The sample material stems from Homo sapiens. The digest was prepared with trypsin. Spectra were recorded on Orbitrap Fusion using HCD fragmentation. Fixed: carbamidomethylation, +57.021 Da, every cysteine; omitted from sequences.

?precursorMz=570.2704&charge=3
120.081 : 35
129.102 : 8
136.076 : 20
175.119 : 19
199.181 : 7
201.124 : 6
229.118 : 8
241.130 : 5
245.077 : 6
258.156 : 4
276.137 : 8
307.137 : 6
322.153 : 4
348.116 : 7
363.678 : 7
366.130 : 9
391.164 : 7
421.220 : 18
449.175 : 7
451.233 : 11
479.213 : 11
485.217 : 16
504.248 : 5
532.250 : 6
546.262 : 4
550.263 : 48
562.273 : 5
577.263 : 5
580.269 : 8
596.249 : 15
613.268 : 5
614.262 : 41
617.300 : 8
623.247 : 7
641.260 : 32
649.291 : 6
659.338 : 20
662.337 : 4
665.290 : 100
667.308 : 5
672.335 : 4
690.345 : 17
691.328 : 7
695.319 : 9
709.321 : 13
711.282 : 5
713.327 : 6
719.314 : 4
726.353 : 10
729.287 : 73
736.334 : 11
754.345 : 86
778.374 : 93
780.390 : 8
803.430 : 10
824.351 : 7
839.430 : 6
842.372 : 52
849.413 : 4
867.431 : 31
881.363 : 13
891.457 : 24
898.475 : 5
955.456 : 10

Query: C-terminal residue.
Arginine [R].

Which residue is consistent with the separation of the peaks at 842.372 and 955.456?
Gap: 113.084 | Match: leucine or isoleucine (L/I) | Residue mass: 113.084

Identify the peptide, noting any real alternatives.
M[+15.9949]KDSYLILDEYM[+15.9949]R [0.99]

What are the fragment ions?
- y1, 175.119
- y2, 322.153
- y3, 485.217
- y4, 614.262
- y5, 729.287
- y6, 842.372
- y7, 955.456
- b2, 276.137
- b3, 391.164
- b5, 641.260
- b6, 754.345
- b7, 867.431
- y2-CH4SO, 258.156
- y3-CH4SO, 421.220
- y4-CH4SO, 550.263
- y4-H2O, 596.249
- y5-CH4SO, 665.290
- y5-H2O, 711.282
- y6-CH4SO, 778.374
- y7-CH4SO, 891.457
- b5-CH4SO, 577.263
- b5-H2O, 623.247
- b6-CH4SO, 690.345
- b6-H2O, 736.334
- b7-CH4SO, 803.430
- b7-H2O, 849.413
- a5, 613.268
- a6, 726.353
- a7, 839.430
- LD-CO internal, 201.124
- LD internal, 229.118
- DE internal, 245.077
- DSY internal, 366.130
- DSYL internal, 479.213
- imm. Y, 136.076

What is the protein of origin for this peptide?
S-adenosylmethionine-dependent nucleotide dehydratase RSAD2 (RSAD2, Q8WXG1), residues 297 to 309.

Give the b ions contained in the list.
b2, b3, b5, b6 and b7.

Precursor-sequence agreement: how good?
Theoretical m/z = 570.2689, thus error = +2.7 ppm.

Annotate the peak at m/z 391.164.
The signal at m/z 391.164 is annotated b3: the first 3 residues (MKD), charge 1+.